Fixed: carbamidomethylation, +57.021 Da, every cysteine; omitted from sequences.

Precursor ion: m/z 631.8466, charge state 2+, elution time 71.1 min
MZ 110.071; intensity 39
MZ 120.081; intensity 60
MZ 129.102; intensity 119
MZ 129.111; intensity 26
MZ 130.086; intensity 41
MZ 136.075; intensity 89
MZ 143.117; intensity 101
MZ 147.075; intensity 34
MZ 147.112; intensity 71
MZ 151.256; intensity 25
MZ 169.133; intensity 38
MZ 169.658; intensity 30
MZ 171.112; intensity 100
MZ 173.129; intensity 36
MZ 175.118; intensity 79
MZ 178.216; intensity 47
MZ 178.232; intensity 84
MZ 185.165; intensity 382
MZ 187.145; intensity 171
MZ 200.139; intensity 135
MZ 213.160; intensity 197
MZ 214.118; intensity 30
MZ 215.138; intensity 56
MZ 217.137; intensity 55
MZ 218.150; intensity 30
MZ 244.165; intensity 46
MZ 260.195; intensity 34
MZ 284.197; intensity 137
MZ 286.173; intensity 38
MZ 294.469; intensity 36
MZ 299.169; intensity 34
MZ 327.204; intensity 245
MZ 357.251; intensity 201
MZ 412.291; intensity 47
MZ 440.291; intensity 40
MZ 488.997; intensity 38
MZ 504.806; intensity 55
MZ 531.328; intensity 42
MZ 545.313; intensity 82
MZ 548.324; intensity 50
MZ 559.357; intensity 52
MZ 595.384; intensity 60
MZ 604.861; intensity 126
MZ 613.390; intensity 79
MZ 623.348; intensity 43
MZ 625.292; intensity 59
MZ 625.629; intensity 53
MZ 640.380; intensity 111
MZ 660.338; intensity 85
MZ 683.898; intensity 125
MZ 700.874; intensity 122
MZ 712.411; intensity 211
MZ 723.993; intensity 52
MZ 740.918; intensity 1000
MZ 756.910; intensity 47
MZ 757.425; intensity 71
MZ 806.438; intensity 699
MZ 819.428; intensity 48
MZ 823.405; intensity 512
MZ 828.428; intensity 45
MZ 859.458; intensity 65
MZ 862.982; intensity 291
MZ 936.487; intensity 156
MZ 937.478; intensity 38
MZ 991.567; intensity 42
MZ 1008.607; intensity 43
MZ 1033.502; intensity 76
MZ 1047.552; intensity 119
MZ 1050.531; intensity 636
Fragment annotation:
147.112 → y1
260.195 → y2
357.251 → y3
545.313 → y5
660.338 → y6
823.405 → y7
936.487 → y8
1050.531 → y9
213.160 → b2
327.204 → b3
440.291 → b4
129.102 → y1-H2O
130.086 → y1-NH3
1033.502 → y9-NH3
185.165 → a2
412.291 → a4
136.075 → imm(Y)
Leading candidate: LVNIYDGMPLK (prob. 99%)
Elemental formula: C58H95N13O16S | Calculated monoisotopic mass: 1261.6740 Da | Intensity explained: 36% | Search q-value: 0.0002 | Organism: Mus musculus | Measured neutral mass: 1261.679 Da

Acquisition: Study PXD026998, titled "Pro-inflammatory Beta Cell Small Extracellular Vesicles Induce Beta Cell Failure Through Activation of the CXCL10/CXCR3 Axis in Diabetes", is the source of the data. The sample originates from Mus musculus. Digestion of the proteins employed trypsin. Fragmentation: HCD; instrument: Orbitrap Fusion Lumos.